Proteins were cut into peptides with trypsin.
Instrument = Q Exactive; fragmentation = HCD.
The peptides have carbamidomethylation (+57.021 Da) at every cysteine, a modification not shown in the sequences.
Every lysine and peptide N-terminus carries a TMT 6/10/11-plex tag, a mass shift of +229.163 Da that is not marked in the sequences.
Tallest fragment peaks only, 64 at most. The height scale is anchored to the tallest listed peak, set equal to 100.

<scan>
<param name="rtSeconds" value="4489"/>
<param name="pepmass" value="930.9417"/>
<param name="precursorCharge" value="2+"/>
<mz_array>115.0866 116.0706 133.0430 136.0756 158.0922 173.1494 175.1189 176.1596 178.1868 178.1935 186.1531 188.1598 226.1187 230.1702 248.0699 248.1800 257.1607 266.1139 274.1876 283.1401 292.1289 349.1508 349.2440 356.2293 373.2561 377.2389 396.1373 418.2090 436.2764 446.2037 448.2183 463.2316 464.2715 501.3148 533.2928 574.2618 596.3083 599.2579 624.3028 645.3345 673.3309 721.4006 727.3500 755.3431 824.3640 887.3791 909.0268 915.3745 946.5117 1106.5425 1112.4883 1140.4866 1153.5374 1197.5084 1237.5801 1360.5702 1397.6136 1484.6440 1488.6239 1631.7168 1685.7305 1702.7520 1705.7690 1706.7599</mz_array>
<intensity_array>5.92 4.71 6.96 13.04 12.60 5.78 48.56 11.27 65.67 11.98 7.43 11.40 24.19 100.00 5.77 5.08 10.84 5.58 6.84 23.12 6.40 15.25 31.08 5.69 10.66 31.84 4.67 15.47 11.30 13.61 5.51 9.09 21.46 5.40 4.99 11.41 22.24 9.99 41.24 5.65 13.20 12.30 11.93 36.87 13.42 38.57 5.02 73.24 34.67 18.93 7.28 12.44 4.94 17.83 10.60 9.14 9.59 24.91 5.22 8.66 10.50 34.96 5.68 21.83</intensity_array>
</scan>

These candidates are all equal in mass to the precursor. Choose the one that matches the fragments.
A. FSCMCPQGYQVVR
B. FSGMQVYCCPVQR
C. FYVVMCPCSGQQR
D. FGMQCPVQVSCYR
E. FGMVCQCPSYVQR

A
Count the b and y ions that match: 19 for A, 5 for B, 3 for C, 3 for D and 6 for E.

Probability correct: 99%
Peak labels:
| m/z | ion |
|---|---|
| 133.0430 | immonium C(cam) |
| 136.0756 | immonium Y |
| 158.0922 | y1-NH3+ |
| 175.1189 | y1+ |
| 226.1187 | internal PQ |
| 230.1702 | whole tag |
| 248.0699 | internal SC |
| 257.1607 | y2-NH3+ |
| 274.1876 | y2+ |
| 283.1401 | internal PQG |
| 292.1289 | internal YQ |
| 349.1508 | internal QGY |
| 349.2440 | a1+ |
| 356.2293 | y3-NH3+ |
| 373.2561 | y3+ |
| 377.2389 | b1+ |
| 436.2764 | a2+ |
| 446.2037 | internal PQGY |
| 448.2183 | internal GYQV |
| 464.2715 | b2+ |
| 501.3148 | y4+ |
| 574.2618 | internal PQGYQ |
| 596.3083 | a3+ |
| 624.3028 | b3+ |
| 673.3309 | internal PQGYQV |
| 721.4006 | y6+ |
| 727.3500 | a4+ |
| 755.3431 | b4+ |
| 887.3791 | a5+ |
| 915.3745 | b5+ |
| 946.5117 | y8+ |
| 1106.5425 | y9+ |
| 1112.4883 | a7+ |
| 1140.4866 | b7+ |
| 1197.5084 | b8+ |
| 1237.5801 | y10+ |
| 1360.5702 | b9+ |
| 1397.6136 | y11+ |
| 1484.6440 | y12+ |
| 1488.6239 | b10+ |